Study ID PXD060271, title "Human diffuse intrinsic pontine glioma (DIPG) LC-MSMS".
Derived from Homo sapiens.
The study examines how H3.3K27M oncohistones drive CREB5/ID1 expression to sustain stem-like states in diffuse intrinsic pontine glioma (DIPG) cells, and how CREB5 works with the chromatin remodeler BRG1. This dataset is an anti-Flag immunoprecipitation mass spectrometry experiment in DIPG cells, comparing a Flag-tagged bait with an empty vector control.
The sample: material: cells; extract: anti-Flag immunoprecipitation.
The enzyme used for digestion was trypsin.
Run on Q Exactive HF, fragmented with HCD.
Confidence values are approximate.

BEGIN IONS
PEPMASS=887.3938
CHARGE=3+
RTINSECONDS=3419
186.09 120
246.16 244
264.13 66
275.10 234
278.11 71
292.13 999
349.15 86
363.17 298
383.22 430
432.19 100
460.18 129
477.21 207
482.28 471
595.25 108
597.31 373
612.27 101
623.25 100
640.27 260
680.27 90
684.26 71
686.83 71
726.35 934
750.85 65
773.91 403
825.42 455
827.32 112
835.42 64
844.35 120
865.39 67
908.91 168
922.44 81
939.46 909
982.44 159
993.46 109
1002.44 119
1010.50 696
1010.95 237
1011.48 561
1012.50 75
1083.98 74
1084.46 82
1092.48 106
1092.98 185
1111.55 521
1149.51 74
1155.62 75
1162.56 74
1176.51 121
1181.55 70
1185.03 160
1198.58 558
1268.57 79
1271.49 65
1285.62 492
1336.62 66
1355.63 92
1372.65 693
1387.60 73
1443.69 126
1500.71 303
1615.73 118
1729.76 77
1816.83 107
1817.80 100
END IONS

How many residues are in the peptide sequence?
It has 25 residues.

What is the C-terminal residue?
Arginine (R).

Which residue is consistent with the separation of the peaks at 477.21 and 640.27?
The separation is 163.06, consistent with tyrosine (Y) at residue mass 163.06.

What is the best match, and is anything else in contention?
YQANYGFSNDGASSSTANVEDVHAR, secure

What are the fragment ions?
186.09: int AN, 246.16: y2+, 264.13: a2+, 275.10: b2-NH3+, 278.11: int NY, 292.13: b2+, 349.15: int ANY, 363.17: b3+, 383.22: y3+, 460.18: b4-NH3+, 477.21: b4+, 482.28: y4+, 597.31: y5+, 612.27: a5+, 623.25: b5-NH3+, 640.27: b5+, 680.27: b6-NH3+, 686.83: y13++, 726.35: y6+, 750.85: y15++, 825.42: y7+, 844.35: b7+, 865.39: y17++, 908.91: y18++, 922.44: y8-NH3+, 939.46: y8+, 982.44: y19++, 1002.44: y20-NH3++, 1010.50: y9+, 1010.95: y20++, 1083.98: y21-NH3++, 1092.48: y21++, 1092.98: y21++ 13C, 1111.55: y10+, 1149.51: y22++, 1176.51: y23-NH3++, 1181.55: y11-NH3+, 1185.03: y23++, 1198.58: y11+, 1268.57: y12-NH3+, 1271.49: b12-NH3+, 1285.62: y12+, 1355.63: y13-NH3+, 1372.65: y13+, 1443.69: y14+, 1500.71: y15+, 1615.73: y16+, 1729.76: y17+, 1816.83: y18+

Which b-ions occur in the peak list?
b2, b3, b4, b5 and b7.

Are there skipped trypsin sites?
No missed sites.

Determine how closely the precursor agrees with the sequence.
Error +2.3 ppm vs. calculated m/z 887.3918.

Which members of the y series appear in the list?
y2, y3, y4, y5, y6, y7, y8, y9, y10, y11, y12, y13, y14, y15, y16, y17, y18, y19, y20, y21, y22 and y23.